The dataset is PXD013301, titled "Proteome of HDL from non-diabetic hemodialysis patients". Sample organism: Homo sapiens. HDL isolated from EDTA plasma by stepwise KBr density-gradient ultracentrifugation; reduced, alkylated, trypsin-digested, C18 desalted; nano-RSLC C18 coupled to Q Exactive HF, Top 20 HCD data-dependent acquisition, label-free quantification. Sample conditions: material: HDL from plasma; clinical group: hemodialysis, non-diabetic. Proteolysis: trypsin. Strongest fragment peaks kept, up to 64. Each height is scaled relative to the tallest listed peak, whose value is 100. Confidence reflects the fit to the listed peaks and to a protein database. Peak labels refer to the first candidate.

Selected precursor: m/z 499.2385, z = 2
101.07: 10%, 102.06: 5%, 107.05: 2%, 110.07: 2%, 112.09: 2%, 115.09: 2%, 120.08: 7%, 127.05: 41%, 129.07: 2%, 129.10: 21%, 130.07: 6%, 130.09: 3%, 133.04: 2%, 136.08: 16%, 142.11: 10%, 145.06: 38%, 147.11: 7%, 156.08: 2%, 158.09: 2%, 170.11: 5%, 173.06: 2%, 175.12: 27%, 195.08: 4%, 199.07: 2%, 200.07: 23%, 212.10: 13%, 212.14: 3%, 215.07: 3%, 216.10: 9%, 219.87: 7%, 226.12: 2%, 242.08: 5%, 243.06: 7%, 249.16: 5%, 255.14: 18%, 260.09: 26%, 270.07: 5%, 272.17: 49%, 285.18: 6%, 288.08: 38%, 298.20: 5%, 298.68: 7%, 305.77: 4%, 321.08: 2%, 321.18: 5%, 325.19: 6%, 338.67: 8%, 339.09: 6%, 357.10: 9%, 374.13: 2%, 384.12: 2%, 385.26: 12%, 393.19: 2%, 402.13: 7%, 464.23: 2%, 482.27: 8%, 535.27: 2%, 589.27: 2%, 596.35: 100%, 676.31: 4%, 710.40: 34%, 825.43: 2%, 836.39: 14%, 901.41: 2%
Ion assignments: 112.09 imm. R-NH3 | 145.06 a1+ | 158.09 y1-NH3+ | 173.06 b1+ | 175.12 y1+ | 212.10 int NP | 255.14 y2-NH3+ | 260.09 a2+ | 270.07 b2-H2O+ | 272.17 y2+ | 288.08 b2+ | 298.68 y5++ | 325.19 int PNL | 374.13 a3+ | 384.12 b3-H2O+ | 385.26 y3+ | 402.13 b3+ | 482.27 y4-NH3+ | 596.35 y5+ | 710.40 y6+ | 825.43 y7+
Assignment: [Carbamidomethyl]-DDNPNLPR
Match confidence: 0.65
Also possible: D[Carbamidomethyl]DNPNLPR (0.20); something else (0.15)
These differ only in where the modification sits.
Taxon: Homo sapiens